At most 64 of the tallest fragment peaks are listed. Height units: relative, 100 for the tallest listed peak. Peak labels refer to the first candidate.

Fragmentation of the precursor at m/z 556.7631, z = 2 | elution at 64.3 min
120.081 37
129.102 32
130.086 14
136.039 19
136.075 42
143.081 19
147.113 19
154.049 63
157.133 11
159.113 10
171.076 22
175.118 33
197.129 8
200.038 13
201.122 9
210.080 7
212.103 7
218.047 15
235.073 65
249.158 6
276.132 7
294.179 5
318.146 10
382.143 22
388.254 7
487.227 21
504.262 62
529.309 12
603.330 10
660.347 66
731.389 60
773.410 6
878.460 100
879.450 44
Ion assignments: 175.118 y1, 504.262 y4, 603.330 y5, 660.347 y6, 731.389 y7, 878.460 y8, 235.073 b2, 382.143 b3, 487.227 y4-NH3, 171.076 b2-CH4SO, 318.146 b3-CH4SO, 197.129 int(VP), 120.081 imm. F
Proposed sequence: SM[+15.9949]FAGVPTMR
Est. probability: 0.99
Modifications: oxidation on M2; Elemental formula: C47H77N13O14S2; Monoisotopic mass: 1111.5154 Da; Share of listed intensity explained: 58%; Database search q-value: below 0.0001; Source protein: Surfeit locus protein 1 (Surf4, A0A8L2UMZ7); Protein's organism: Rattus norvegicus; Neutral mass: 1111.512 Da

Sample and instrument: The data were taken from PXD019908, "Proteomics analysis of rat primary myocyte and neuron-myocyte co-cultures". Sample from Rattus norvegicus. Cleavage enzyme: trypsin. MS instrument: Q Exactive.